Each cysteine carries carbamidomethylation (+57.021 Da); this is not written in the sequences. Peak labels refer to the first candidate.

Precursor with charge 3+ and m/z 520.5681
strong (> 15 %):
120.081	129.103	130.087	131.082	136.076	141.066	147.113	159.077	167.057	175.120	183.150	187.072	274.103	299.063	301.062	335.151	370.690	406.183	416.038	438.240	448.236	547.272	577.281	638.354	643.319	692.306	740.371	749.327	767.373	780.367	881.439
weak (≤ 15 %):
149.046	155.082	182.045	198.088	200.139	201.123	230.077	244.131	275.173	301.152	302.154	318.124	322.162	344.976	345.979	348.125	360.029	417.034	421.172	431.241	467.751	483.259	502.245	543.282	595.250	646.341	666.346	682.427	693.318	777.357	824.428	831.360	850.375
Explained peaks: 175.12 = y1 | 335.15 = y2 | 448.24 = y3 | 577.28 = y4 | 692.31 = y5 | 749.33 = y6 | 850.38 = y7 | 200.14 = b2 | 318.12 = y2-NH3 | 483.26 = b5-CH4SO | 274.10 = int(TGD) | 348.13 = int(AEM(+15.99)) | 136.08 = imm(Y)
Sequences that fit:
  AKAEM(+15.99)YTGDEICR	near certain
Monoisotopic mass: 1558.6756 Da; Backbone bonds with an ion: 8 of 12; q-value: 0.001

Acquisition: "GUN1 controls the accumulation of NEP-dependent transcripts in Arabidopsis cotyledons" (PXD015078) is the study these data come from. The sample comes from Arabidopsis thaliana. The sample: strain: Col-0; genotype: wild type; material: seedlings (cotyledons); treatment: none (no lincomycin); time: 6 days after sowing; extract: soluble protein fraction. Proteins were subjected to digestion with trypsin. The measurements were made on Q Exactive.